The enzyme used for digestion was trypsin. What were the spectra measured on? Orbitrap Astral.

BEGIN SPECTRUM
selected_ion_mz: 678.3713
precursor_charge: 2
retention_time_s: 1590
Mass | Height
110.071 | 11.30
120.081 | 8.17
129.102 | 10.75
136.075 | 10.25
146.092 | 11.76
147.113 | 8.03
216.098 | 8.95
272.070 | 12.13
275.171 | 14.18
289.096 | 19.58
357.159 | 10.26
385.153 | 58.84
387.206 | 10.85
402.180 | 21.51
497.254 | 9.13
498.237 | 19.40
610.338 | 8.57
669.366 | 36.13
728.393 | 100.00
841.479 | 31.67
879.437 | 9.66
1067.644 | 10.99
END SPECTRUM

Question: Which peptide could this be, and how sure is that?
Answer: QC[Carbamidomethyl]LLLPGDLAQK 99%

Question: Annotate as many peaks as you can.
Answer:
ion	m/z
y(1)-H2O	129.10
y(1)	147.11
b(2)-NH3	272.07
y(2)	275.17
b(2)	289.10
b(3)-NH3	385.15
internal C[Carbamidomethyl]LL	387.21
b(3)	402.18
b(4)-H2O	497.25
b(4)-NH3	498.24
b(5)-H2O	610.34
p-H2O++	669.37
y(7)	728.39
y(8)	841.48
b(8)-H2O	879.44
y(10)	1067.64